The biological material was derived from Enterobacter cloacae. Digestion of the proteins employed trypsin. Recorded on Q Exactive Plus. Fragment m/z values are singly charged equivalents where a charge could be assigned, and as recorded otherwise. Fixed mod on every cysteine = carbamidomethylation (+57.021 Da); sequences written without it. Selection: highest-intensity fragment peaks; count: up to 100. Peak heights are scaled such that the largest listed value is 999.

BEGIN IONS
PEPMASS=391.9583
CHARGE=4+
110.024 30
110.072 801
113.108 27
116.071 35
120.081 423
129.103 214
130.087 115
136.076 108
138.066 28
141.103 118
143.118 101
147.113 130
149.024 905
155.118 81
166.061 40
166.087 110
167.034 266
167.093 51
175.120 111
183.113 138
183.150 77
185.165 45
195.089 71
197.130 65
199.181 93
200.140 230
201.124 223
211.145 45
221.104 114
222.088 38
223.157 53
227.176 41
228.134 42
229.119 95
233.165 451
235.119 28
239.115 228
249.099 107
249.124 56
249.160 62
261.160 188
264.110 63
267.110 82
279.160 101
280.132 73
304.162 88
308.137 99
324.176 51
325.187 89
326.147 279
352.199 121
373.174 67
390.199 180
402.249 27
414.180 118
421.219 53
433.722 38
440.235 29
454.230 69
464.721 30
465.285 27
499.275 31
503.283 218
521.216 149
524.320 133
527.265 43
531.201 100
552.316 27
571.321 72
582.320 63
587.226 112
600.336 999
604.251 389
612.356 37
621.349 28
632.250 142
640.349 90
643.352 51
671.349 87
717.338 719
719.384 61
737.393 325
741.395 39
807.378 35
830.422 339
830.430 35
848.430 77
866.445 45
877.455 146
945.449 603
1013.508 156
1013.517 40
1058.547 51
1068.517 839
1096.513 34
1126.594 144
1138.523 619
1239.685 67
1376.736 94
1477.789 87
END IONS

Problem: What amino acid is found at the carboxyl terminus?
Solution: K, lysine.

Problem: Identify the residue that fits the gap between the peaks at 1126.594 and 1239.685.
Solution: A difference of 113.091 is observed; it matches leucine or isoleucine (L/I), residue mass 113.084.

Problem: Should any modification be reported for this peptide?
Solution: Modifications to report: none.

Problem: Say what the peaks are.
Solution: 110.072 [Imm-H], 120.081 [Imm-F], 129.103 [y1-H2O], 130.087 [y1-NH3], 147.113 [y1], 308.137 [b3-H2O], 325.187 [internal PLN], 326.147 [b3], 352.199 [internal THI], 373.174 [y3-NH3], 390.199 [y3], 414.180 [internal FEH], 421.219 [b4-H2O], 433.722 [y7^2], 454.230 [internal PLNE], 465.285 [internal THIL], 503.283 [y4], 524.320 [a5], 527.265 [internal LFEH], 552.316 [b5], 582.320 [y5-H2O], 600.336 [y5], 719.384 [y6-H2O], 737.393 [y6], 848.430 [y7-H2O], 866.445 [y7], 1013.508 [y8], 1126.594 [y9], 1239.685 [y10], 1376.736 [y11], 1477.789 [y12]

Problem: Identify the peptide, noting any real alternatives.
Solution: STHILFEHPLNEK 0.99